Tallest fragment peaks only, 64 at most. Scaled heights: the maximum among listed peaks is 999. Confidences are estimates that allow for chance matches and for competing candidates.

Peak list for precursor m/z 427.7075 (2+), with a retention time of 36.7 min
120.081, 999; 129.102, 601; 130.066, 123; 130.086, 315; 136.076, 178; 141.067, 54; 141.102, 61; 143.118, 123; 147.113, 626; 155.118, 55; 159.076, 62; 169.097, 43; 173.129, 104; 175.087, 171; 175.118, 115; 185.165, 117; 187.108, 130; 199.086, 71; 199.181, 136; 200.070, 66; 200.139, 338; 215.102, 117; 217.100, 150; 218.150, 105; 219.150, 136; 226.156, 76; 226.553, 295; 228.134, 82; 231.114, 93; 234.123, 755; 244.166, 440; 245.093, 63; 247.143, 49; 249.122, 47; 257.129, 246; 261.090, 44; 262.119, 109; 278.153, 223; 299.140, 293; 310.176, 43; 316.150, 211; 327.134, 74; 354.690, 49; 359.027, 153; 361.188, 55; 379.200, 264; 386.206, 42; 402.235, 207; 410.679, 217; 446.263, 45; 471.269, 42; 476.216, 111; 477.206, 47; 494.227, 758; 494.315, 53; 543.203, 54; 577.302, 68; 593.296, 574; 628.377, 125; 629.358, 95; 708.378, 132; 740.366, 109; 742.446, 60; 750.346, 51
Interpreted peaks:
F immonium	120.081
y1-H2O	129.102
y1-NH3	130.086
y1	147.113
internal VD-CO	187.108
internal VD	215.102
internal FV-CO	219.150
a2	234.123
b2-NH3	245.093
internal FV	247.143
b2	262.119
y2	278.153
internal VDT	316.150
b3	361.188
y3	379.200
b4	476.216
y4-NH3	477.206
y4	494.227
y5	593.296
y6	740.366
Sequence: NFVDTMK
ID confidence: almost certain
Lower-ranked matches: none in contention
Modifications: none
Molecular formula: C37H59N9O12S
Theoretical neutral mass: 853.4004 Da
Share of listed intensity explained: 55%
Protein: CRISPR system Cms protein Csm5 (Ferpe_1550, H9UDM4)
Protein positions: 262-268
Order not shown by the fragments: none

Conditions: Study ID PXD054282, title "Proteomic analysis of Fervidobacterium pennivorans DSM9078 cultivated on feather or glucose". The biological source of the sample is Fervidobacterium pennivorans DSM 9078. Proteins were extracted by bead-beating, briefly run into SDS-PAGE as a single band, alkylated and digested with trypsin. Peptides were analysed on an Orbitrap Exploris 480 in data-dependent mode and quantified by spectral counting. Sample details: strain: DSM 9078; genome: CP003260. The protease used was trypsin. The spectra were recorded on Orbitrap Exploris 480.